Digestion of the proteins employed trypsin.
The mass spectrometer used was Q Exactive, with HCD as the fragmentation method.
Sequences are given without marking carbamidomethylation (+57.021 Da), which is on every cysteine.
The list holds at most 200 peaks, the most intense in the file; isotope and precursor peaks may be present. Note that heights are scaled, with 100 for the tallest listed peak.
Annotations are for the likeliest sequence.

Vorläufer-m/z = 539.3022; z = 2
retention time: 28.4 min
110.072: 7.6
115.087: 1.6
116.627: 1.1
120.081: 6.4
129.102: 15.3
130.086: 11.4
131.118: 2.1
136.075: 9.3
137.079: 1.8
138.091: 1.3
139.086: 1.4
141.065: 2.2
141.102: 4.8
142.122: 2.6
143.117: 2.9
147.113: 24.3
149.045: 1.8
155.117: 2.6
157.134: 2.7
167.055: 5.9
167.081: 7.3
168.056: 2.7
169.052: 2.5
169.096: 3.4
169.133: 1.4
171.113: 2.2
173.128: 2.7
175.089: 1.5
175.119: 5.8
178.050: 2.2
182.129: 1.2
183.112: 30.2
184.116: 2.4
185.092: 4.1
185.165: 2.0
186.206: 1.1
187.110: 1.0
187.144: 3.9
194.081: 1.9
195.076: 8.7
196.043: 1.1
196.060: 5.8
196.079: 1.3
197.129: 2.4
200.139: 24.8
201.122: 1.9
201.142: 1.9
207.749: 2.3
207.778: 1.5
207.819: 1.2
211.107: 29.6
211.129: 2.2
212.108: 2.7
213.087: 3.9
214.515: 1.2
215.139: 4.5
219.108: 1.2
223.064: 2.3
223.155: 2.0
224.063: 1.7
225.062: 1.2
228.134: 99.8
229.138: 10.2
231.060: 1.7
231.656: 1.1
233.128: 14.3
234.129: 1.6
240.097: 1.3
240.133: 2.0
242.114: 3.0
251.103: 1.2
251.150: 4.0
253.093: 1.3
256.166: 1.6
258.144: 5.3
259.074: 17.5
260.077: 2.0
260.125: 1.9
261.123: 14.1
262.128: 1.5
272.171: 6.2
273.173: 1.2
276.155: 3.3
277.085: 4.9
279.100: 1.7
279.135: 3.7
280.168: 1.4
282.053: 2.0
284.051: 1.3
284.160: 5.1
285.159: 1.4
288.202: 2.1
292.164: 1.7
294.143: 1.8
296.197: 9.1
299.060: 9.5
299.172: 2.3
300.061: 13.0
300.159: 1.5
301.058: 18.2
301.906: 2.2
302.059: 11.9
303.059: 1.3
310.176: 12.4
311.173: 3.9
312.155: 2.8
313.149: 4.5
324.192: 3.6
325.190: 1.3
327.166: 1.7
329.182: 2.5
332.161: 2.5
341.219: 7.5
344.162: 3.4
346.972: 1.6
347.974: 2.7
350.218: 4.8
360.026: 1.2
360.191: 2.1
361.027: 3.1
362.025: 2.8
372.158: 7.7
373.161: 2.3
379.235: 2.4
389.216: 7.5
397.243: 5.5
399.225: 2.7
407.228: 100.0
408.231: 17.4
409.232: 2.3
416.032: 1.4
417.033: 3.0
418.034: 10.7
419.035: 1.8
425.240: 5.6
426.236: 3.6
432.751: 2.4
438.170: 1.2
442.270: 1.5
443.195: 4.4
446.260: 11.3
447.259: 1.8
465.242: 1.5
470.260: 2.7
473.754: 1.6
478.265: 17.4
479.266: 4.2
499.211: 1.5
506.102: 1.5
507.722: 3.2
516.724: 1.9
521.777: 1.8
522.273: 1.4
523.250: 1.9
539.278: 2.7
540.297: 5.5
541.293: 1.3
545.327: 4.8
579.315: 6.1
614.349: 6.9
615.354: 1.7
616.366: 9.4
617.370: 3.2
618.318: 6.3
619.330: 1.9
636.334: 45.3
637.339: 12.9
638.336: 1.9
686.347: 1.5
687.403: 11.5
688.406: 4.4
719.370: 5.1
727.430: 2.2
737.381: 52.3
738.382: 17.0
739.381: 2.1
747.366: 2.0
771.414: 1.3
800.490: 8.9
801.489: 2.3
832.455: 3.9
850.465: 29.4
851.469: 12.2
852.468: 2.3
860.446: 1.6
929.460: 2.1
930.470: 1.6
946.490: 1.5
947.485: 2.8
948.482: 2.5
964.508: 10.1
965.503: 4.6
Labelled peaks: y1 +K 147.113 | y2 +Y 310.176 | y3 +P 407.228 | y4 +A 478.265 | y5 +T 579.315 | y6 +G 636.334 | y7 +T 737.381 | y8 +L 850.465 | y9 +N 964.508 | b2 +LN 228.134 | b3 +L 341.219 | b4 +T 442.270 | y1-H2O 129.102 | y1-NH3 130.086 | y2-H2O 292.164 | y3-H2O 389.216 | y6-H2O 618.318 | y7-H2O 719.370 | y7-H2O(2+) 360.191 | y8-H2O 832.455 | y9-H2O 946.490 | y9-NH3 947.485 | y9-H2O(2+) 473.754 | b2-NH3 211.107 | b3-NH3 324.192 | b4-NH3 425.240 | a2 200.139 | internal AP-CO 141.102 | internal AP 169.096 | internal LT-CO 187.144 | internal LT-H2O 197.129 | internal LT 215.139 | internal PY-CO 233.128 | internal TGT-H2O 242.114 | internal TGT 260.125 | internal PY 261.123 | internal NLT-H2O 311.173 | internal GTAP 327.166 | internal NLT 329.182 | internal APY 332.161 | imm. Y 136.075 | imm. Y M+1 137.079 | a2 M+1 201.142 | b2 M+1 229.138 | internal PY M+1 262.128 | y3 M+1 408.231 | y3 M+2 409.232 | y4 M+1 479.266 | y6 M+1 637.339 | y7 M+1 738.382 | y7 M+2 739.381 | y8 M+1 851.469 | y8 M+2 852.468 | y9-NH3 M+1 948.482 | y9 M+1 965.503
What it could be:
  LNLTGTAPYK (99%)
PTMs: none | Theoretical neutral mass: 1076.5866 Da | Precursor error: +3.0 ppm | Explained intensity: 59% | Cleavages seen: 9 of 9 | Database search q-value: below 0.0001 | Residues whose order the peaks leave open: none